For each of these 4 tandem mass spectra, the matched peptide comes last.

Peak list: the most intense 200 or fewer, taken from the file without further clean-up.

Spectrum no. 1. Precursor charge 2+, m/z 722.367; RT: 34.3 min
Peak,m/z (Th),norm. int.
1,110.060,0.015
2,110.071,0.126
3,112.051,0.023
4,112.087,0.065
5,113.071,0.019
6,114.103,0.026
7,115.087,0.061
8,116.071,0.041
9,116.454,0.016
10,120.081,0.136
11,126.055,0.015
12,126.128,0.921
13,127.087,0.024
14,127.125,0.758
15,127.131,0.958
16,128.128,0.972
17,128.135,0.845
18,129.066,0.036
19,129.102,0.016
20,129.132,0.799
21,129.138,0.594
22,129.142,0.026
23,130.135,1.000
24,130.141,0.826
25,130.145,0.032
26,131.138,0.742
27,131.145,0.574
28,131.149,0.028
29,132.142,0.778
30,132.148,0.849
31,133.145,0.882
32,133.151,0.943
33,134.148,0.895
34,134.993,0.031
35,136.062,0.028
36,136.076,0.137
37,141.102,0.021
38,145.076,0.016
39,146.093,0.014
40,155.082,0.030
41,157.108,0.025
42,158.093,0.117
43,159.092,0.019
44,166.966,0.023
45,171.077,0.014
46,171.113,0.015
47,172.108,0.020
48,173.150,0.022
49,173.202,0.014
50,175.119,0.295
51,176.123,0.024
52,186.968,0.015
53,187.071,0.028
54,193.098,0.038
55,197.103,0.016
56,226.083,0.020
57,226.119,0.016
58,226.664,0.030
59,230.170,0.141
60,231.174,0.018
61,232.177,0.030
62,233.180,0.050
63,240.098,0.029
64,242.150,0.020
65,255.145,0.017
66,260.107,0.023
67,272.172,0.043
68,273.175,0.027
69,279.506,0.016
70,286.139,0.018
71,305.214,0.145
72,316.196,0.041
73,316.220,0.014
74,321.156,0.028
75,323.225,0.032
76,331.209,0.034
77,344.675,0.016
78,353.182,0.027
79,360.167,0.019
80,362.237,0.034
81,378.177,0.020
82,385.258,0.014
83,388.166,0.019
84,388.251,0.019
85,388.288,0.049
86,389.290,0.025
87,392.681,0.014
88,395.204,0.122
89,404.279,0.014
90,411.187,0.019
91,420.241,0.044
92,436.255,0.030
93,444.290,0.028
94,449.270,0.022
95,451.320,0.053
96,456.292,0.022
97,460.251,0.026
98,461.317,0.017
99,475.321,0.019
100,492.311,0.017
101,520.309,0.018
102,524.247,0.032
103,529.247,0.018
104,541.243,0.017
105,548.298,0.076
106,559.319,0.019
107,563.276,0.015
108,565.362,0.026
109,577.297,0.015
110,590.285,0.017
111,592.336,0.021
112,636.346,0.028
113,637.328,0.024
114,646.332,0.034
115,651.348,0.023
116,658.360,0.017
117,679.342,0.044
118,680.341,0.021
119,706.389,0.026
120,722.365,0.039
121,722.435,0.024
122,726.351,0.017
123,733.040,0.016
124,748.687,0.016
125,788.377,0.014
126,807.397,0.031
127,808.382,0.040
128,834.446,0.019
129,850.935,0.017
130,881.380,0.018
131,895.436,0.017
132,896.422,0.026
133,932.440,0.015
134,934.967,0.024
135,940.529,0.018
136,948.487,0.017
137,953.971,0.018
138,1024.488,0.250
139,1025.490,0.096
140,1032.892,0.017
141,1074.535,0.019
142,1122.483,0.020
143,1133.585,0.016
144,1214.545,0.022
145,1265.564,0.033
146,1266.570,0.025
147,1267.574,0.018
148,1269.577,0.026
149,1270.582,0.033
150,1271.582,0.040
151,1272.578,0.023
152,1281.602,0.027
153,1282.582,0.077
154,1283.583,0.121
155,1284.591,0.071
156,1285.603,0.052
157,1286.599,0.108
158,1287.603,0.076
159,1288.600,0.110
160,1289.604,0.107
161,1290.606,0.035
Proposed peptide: [TMTpro]-DAGMQLQ[Deamidated]GYR
Confidence in the match: 85%
Competing matches: [TMTpro]-DAGMQ[Deamidated]LQGYR (15%)
Same sequence; the site is what is uncertain.
Bond coverage: 7 of 9 | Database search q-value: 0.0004 | Taxon: Homo sapiens | Neutral mass: 1442.719 Da
Explained peaks (top candidate):
* 112.087 = imm R-NH3
* 126.128 = tag reporter
* 127.125 = tag reporter
* 127.131 = tag reporter
* 128.128 = tag reporter
* 128.135 = tag reporter
* 129.132 = tag reporter
* 129.138 = tag reporter
* 129.142 = tag reporter
* 130.135 = tag reporter
* 130.141 = tag reporter
* 130.145 = tag reporter
* 131.138 = tag reporter
* 131.145 = tag reporter
* 131.149 = tag reporter
* 132.142 = tag reporter
* 132.148 = tag reporter
* 133.145 = tag reporter
* 133.151 = tag reporter
* 134.148 = tag reporter
* 136.076 = imm Y
* 157.108 = y1-H2O
* 158.093 = y1-NH3
* 175.119 = y1
* 176.123 = y1 13C
* 260.107 = internal AGM
* 305.214 = cleaved tag
* 321.156 = y2-NH3
* 378.177 = y3-NH3
* 388.166 = internal AGMQ
* 395.204 = y3
* 420.241 = b1
* 520.309 = a3
* 524.247 = y4
* 548.298 = b3
* 637.328 = y5
* 651.348 = a4
* 679.342 = b4
* 680.341 = b4 13C
* 722.365 = p^2+
* 807.397 = b5
* 896.422 = y7
* 1024.488 = y9
* 1025.490 = y9 13C

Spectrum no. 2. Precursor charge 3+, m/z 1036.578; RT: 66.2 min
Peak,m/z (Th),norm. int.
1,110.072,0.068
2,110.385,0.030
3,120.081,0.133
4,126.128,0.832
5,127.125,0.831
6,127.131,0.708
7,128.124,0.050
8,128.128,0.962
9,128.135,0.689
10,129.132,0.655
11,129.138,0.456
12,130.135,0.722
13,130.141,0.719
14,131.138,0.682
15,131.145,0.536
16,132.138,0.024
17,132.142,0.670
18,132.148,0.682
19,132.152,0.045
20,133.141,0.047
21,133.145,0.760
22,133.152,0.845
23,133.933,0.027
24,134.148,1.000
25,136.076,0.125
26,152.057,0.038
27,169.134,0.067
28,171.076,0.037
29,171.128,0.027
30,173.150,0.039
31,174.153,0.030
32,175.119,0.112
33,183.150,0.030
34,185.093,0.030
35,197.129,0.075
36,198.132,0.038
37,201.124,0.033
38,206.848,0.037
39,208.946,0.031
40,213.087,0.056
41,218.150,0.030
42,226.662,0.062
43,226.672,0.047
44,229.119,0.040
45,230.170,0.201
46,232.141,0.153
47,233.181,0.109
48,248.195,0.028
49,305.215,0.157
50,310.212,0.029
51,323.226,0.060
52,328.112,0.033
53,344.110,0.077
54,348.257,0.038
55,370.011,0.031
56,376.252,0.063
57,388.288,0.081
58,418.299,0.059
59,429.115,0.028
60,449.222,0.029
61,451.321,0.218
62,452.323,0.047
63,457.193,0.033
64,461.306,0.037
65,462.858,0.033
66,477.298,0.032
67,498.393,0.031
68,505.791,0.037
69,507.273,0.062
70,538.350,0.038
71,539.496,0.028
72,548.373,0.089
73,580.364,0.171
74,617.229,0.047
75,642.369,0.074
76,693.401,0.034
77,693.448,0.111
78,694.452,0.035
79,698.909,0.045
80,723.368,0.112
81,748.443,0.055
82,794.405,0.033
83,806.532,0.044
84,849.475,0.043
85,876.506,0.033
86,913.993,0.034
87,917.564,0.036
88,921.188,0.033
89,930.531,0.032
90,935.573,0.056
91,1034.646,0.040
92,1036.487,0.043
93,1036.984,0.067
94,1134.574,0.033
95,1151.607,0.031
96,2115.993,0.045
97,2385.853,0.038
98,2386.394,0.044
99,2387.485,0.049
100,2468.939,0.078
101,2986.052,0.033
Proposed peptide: [TMTpro]-ATMDAGK[TMTpro]LVSDEM[Oxidation]VVELIEK[TMTpro] at M+1
Confidence in the match: 99%
Bond coverage: 15 of 19 | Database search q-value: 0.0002 | Taxon: Homo sapiens | Neutral mass: 3106.712 Da (M+1 peak)
Explained peaks:
* 126.128 = tag reporter
* 127.125 = tag reporter
* 127.131 = tag reporter
* 128.124 = tag reporter
* 128.128 = tag reporter
* 128.135 = tag reporter
* 129.132 = tag reporter
* 129.138 = tag reporter
* 130.135 = tag reporter
* 130.141 = tag reporter
* 131.138 = tag reporter
* 131.145 = tag reporter
* 132.138 = tag reporter
* 132.142 = tag reporter
* 132.148 = tag reporter
* 132.152 = tag reporter
* 133.141 = tag reporter
* 133.145 = tag reporter
* 133.152 = tag reporter
* 134.148 = tag reporter
* 305.215 = cleaved tag
* 348.257 = a1
* 376.252 = b1
* 451.321 = y1
* 452.323 = y1 13C
* 477.298 = b2
* 580.364 = y2
* 642.369 = b7^2+
* 693.448 = y3
* 694.452 = y3 13C
* 698.909 = b8^2+
* 723.368 = b4
* 748.443 = b9^2+
* 794.405 = b5
* 806.532 = y4
* 849.475 = b11^2+
* 913.993 = b12^2+
* 917.564 = y5-H2O
* 935.573 = y5
* 1034.646 = y6

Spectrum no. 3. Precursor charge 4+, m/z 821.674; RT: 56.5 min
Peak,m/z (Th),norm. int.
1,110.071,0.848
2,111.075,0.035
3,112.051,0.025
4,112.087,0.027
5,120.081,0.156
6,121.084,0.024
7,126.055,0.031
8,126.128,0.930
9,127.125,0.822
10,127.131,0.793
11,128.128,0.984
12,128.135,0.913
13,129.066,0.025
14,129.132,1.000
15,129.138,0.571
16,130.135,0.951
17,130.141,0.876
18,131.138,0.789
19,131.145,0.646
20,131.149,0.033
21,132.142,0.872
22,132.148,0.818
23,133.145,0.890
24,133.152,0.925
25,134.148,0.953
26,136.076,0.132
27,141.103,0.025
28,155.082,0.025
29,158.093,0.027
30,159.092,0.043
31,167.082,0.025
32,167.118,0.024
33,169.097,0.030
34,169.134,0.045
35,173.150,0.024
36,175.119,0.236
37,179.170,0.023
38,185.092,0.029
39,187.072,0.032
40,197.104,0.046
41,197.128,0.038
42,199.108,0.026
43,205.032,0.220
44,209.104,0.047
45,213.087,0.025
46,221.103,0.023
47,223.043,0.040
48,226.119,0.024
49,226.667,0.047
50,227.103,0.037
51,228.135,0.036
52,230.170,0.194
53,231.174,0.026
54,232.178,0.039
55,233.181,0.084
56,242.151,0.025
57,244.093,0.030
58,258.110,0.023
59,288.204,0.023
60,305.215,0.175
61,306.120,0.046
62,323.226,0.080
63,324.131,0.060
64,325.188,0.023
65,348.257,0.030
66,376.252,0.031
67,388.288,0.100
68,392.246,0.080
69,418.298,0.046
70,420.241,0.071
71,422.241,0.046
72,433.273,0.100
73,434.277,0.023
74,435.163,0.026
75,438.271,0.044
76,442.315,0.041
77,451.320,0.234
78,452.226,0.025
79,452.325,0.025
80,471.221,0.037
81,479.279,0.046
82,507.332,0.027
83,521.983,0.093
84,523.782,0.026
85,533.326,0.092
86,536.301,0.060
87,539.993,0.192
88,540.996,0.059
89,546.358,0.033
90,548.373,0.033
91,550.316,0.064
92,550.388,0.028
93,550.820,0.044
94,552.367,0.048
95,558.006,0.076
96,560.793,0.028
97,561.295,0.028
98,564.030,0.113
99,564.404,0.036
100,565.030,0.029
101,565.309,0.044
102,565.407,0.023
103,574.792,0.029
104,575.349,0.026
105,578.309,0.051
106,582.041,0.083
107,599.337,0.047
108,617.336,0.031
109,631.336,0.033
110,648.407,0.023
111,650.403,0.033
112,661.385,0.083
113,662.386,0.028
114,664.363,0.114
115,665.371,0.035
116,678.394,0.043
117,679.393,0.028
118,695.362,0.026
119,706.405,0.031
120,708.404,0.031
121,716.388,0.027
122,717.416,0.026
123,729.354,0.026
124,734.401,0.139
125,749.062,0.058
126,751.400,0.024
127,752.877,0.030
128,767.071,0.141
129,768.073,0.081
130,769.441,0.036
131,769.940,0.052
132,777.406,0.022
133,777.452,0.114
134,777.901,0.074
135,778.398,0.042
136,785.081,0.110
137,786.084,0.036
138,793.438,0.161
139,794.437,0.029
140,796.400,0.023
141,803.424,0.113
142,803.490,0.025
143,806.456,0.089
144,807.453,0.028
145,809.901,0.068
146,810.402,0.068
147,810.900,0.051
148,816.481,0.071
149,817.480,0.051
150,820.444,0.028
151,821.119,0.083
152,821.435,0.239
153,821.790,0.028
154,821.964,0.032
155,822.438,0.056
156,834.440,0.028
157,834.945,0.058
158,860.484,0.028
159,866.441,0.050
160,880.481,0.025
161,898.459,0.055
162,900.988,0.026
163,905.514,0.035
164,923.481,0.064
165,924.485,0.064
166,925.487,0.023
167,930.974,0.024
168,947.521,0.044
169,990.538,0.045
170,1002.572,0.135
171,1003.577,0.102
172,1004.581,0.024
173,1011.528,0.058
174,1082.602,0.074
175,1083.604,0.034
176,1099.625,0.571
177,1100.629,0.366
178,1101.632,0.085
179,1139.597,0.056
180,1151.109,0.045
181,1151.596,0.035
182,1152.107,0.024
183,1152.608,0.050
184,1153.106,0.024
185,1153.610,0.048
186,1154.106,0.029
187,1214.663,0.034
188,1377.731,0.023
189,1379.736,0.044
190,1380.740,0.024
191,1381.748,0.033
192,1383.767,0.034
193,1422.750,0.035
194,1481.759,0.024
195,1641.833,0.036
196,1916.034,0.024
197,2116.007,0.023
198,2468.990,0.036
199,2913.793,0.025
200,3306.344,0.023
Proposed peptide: [TMTpro]-DLMLM[Oxidation]SHLQDNIQHADPPVQILYNR at M+2
Confidence in the match: 95%
Bond coverage: 21 of 24 | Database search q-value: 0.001 | Neutral mass: 3282.667 Da (M+2 peak)
Explained peaks:
* 110.071 = imm H
* 111.075 = imm H 13C
* 112.087 = imm R-NH3
* 126.128 = tag reporter
* 127.125 = tag reporter
* 127.131 = tag reporter
* 128.128 = tag reporter
* 128.135 = tag reporter
* 129.132 = tag reporter
* 129.138 = tag reporter
* 130.135 = tag reporter
* 130.141 = tag reporter
* 131.138 = tag reporter
* 131.145 = tag reporter
* 131.149 = tag reporter
* 132.142 = tag reporter
* 132.148 = tag reporter
* 133.145 = tag reporter
* 133.152 = tag reporter
* 134.148 = tag reporter
* 136.076 = imm Y
* 158.093 = y1-NH3
* 175.119 = y1
* 305.215 = cleaved tag
* 324.131 = internal HAD
* 325.188 = internal PVQ
* 392.246 = a1
* 420.241 = b1
* 422.241 = internal PPVQ
* 438.271 = internal PVQI
* 452.226 = y3
* 471.221 = internal LQDN
* 533.326 = b2
* 550.316 = y9^2+
* 550.820 = y9^2+ 13C
* 565.309 = y4
* 574.792 = b7^2+
* 631.336 = b8^2+
* 648.407 = internal PPVQIL
* 664.363 = b3
* 665.371 = b3 13C
* 678.394 = y5
* 679.393 = y5 13C
* 695.362 = b9^2+
* 752.877 = b10^2+
* 777.452 = b4
* 806.456 = y6
* 807.453 = y6 13C
* 809.901 = b11^2+
* 810.402 = b11^2+ 13C
* 810.900 = b11^2+ 13C2
* 860.484 = b5-CH4SO
* 866.441 = b12^2+
* 905.514 = y7
* 924.485 = b5
* 925.487 = b5 13C
* 947.521 = b6-CH4SO
* 1002.572 = y8
* 1003.577 = y8 13C
* 1004.581 = y8 13C2
* 1082.602 = y9-NH3
* 1083.604 = y9-NH3 13C
* 1099.625 = y9
* 1100.629 = y9 13C
* 1101.632 = y9 13C2
* 1214.663 = y10
* 1422.750 = y12

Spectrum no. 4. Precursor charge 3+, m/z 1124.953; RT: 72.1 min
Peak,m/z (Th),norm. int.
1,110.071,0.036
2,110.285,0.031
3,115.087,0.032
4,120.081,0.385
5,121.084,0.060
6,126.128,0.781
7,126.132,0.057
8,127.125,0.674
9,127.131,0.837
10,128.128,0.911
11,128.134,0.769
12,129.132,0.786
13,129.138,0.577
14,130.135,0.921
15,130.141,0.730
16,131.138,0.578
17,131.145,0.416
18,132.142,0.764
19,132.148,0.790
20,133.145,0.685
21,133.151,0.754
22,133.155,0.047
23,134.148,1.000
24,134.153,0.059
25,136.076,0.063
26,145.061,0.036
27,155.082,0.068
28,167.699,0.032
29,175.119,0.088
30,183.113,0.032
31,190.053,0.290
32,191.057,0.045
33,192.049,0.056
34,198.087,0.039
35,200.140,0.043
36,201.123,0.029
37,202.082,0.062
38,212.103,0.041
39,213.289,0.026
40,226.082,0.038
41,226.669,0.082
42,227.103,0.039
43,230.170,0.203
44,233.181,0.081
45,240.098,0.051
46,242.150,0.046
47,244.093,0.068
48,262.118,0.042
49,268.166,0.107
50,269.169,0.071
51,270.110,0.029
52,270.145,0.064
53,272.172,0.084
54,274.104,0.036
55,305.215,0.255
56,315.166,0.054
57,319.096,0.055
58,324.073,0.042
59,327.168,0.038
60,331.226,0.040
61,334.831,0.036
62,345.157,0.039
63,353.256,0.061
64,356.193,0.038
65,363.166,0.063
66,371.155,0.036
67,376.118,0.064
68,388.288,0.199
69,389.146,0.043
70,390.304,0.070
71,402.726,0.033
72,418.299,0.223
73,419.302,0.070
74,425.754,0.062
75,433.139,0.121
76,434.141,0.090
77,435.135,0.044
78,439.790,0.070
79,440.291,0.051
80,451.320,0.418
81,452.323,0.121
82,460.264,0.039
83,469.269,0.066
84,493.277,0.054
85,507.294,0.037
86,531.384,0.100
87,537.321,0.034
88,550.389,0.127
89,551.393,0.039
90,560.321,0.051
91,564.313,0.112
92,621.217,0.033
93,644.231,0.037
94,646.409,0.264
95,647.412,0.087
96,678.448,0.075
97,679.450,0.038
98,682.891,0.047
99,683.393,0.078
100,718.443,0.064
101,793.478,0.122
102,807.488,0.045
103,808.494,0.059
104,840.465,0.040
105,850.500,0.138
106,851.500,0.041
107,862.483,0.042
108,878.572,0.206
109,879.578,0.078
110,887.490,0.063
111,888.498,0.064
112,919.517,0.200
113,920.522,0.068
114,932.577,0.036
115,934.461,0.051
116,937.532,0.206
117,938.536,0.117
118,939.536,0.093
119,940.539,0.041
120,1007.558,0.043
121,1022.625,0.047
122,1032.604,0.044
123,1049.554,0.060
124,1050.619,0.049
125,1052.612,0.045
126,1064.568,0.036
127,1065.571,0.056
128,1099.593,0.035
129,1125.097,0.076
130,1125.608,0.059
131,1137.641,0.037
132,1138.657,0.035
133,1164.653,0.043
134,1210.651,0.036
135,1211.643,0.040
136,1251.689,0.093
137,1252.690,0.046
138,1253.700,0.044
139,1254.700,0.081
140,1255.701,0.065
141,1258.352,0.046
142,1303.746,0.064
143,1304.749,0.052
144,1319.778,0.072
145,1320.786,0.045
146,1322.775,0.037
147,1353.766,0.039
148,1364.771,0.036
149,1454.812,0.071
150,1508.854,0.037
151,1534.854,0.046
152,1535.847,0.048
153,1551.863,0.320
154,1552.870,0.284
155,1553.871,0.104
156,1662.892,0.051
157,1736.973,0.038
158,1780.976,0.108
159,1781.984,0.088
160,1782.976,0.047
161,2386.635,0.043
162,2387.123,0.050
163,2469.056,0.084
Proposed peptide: [TMTpro]-LLDFGSLSNLQVTQPTVGMNFK[TMTpro]TPR at M+1
Confidence in the match: 90%
Competing matches: [TMTpro]-LLDFGSLSNLQ[Deamidated]VTQPTVGMNFK[TMTpro]TPR (10%)
The extra dalton could be deamidation or an isotope peak.
Bond coverage: 18 of 24 | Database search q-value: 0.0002 | Taxon: Homo sapiens | Neutral mass: 3371.837 Da (M+1 peak)
Explained peaks (top candidate):
* 120.081 = imm F
* 121.084 = imm F 13C
* 126.128 = tag reporter
* 126.132 = tag reporter
* 127.125 = tag reporter
* 127.131 = tag reporter
* 128.128 = tag reporter
* 128.134 = tag reporter
* 129.132 = tag reporter
* 129.138 = tag reporter
* 130.135 = tag reporter
* 130.141 = tag reporter
* 131.138 = tag reporter
* 131.145 = tag reporter
* 132.142 = tag reporter
* 132.148 = tag reporter
* 133.145 = tag reporter
* 133.151 = tag reporter
* 133.155 = tag reporter
* 134.148 = tag reporter
* 134.153 = tag reporter
* 175.119 = y1
* 272.172 = y2
* 305.215 = cleaved tag
* 315.166 = internal LSN
* 327.168 = internal TQP
* 356.193 = y3-NH3
* 390.304 = a1
* 418.299 = b1
* 419.302 = b1 13C
* 531.384 = b2
* 646.409 = b3
* 647.412 = b3 13C
* 793.478 = b4
* 840.465 = y12^2+
* 850.500 = b5
* 851.500 = b5 13C
* 919.517 = b6-H2O
* 920.522 = b6-H2O 13C
* 937.532 = b6
* 938.536 = b6 13C
* 939.536 = b6 13C2
* 940.539 = b6 13C3
* 1022.625 = a7
* 1032.604 = b7-H2O
* 1050.619 = b7
* 1137.641 = b8
* 1251.689 = b9
* 1252.690 = b9 13C
* 1253.700 = b9 13C2
* 1254.700 = y8
* 1255.701 = y8 13C
* 1353.766 = y9
* 1364.771 = b10
* 1454.812 = y10
* 1551.863 = y11
* 1552.870 = y11 13C
* 1553.871 = y11 13C2
* 1662.892 = y12-NH3
* 1780.976 = y13
* 1781.984 = y13 13C
* 1782.976 = y13 13C2

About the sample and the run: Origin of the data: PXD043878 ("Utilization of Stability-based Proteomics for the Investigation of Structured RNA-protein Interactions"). Species sampled: Homo sapiens. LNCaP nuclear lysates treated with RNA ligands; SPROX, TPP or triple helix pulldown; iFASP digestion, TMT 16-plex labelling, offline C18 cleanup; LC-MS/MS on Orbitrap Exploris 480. Conditions of this sample: strain: LNCaP; material: nuclear lysate. Cleavage enzyme: trypsin. Recorded with HCD fragmentation (instrument: Orbitrap Exploris 480).